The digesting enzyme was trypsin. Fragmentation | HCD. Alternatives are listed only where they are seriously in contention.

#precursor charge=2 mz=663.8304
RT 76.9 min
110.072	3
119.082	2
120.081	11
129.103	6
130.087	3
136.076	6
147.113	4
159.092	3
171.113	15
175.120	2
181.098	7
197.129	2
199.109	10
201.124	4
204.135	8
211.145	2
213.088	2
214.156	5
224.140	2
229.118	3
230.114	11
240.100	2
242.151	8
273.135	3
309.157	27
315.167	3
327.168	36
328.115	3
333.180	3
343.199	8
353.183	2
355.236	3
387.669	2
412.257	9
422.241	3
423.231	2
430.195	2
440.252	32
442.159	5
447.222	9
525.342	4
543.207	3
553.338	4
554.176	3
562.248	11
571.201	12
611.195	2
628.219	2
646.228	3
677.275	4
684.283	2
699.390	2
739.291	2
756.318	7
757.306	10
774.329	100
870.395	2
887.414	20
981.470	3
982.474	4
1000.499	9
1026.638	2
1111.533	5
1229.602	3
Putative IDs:
  PTQLIPDDNEGK 99%
Calculated monoisotopic mass: 1325.6463 Da | Precursor error: -0.0 ppm | Share of listed intensity explained: 85% | Observed mass: 1325.646 Da | Cleavage: one end was not made by the enzyme | Order not fixed by the main ion series: none
Fragment assignments:
110.072	3 "unknown"
119.082	2 "unknown"
120.081	11 "unknown"
129.103	6 "y1-H2O"
130.087	3 "y1-NH3"
136.076	6 "unknown"
147.113	4 "y1"
159.092	3 "unknown"
171.113	15 "a2"
175.120	2 "unknown"
181.098	7 "b2-H2O"
197.129	2 "unknown"
199.109	10 "b2"
201.124	4 "unknown"
204.135	8 "y2"
211.145	2 "internal IP"
213.088	2 "internal PD"
214.156	5 "internal QL-CO"
224.140	2 "unknown"
229.118	3 "unknown"
230.114	11 "internal TQ"
240.100	2 "unknown"
242.151	8 "internal QL"
273.135	3 "unknown"
309.157	27 "b3-H2O"
315.167	3 "y3-H2O"
327.168	36 "b3"
328.115	3 "internal PDD"
333.180	3 "y3"
343.199	8 "internal TQL"
353.183	2 "unknown"
355.236	3 "internal QLI"
387.669	2 "y7^2+"
412.257	9 "a4"
422.241	3 "b4-H2O"
423.231	2 "unknown"
430.195	2 "y4-NH3"
440.252	32 "b4"
442.159	5 "internal PDDN"
447.222	9 "y4"
525.342	4 "a5"
543.207	3 "unknown"
553.338	4 "b5"
554.176	3 "unknown"
562.248	11 "y5"
571.201	12 "internal PDDNE"
611.195	2 "unknown"
628.219	2 "internal PDDNEG"
646.228	3 "unknown"
677.275	4 "y6"
684.283	2 "unknown"
699.390	2 "unknown"
739.291	2 "unknown"
756.318	7 "y7-H2O"
757.306	10 "y7-NH3"
774.329	100 "y7"
870.395	2 "y8-NH3"
887.414	20 "y8"
981.470	3 "unknown"
982.474	4 "unknown"
1000.499	9 "y9"
1026.638	2 "unknown"
1111.533	5 "y10-NH3"
1229.602	3 "y11"